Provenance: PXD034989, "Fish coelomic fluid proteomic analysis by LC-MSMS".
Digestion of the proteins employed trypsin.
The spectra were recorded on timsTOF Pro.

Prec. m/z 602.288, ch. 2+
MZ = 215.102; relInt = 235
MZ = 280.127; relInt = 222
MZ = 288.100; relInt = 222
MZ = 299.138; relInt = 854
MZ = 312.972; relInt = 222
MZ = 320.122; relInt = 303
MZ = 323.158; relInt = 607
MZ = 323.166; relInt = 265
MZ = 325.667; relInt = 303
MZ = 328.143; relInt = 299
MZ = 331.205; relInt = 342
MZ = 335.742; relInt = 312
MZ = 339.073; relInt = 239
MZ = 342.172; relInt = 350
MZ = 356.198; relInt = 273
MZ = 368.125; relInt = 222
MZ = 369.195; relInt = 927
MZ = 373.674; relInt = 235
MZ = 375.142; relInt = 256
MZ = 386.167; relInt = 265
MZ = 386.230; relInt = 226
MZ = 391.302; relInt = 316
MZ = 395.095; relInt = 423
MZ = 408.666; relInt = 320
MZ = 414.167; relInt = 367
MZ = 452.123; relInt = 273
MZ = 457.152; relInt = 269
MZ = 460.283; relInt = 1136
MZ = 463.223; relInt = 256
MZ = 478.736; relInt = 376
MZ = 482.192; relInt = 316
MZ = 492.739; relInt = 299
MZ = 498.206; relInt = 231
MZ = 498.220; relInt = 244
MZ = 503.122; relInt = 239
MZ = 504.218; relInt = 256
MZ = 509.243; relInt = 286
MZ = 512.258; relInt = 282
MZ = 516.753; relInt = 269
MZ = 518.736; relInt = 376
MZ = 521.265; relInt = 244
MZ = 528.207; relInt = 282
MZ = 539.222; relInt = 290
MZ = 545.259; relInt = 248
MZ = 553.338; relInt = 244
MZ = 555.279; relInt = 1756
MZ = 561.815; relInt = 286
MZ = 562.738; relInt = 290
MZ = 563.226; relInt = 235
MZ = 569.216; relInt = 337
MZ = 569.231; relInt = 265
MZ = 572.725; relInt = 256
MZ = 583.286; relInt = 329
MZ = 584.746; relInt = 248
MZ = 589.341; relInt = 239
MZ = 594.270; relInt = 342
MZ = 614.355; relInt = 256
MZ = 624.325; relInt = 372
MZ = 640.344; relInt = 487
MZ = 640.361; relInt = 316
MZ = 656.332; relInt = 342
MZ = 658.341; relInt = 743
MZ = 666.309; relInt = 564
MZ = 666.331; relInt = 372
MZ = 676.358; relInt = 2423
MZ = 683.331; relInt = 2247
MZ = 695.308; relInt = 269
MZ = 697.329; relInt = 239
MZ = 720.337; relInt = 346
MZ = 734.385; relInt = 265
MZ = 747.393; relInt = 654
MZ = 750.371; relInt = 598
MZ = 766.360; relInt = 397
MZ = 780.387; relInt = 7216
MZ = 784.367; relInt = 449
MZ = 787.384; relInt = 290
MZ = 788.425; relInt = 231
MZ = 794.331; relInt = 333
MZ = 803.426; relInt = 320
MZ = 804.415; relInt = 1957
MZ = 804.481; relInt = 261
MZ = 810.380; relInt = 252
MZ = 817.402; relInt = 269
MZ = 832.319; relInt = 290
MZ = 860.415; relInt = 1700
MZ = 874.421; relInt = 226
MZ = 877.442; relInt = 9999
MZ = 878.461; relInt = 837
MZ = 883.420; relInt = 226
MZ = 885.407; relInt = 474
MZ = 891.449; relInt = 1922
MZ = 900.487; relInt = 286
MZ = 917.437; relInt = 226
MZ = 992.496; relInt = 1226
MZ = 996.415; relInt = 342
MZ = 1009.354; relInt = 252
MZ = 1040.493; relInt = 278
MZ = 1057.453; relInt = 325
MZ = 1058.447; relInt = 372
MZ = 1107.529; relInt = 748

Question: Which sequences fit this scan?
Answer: YYPPQWHGR
Match confidence: 99%

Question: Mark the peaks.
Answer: 299.138 a2; 342.172 y5++; 369.195 y3; 555.279 y4; 666.309 y5-NH3; 683.331 y5; 780.387 y6; 860.415 y7-NH3; 877.442 y7; 1040.493 y8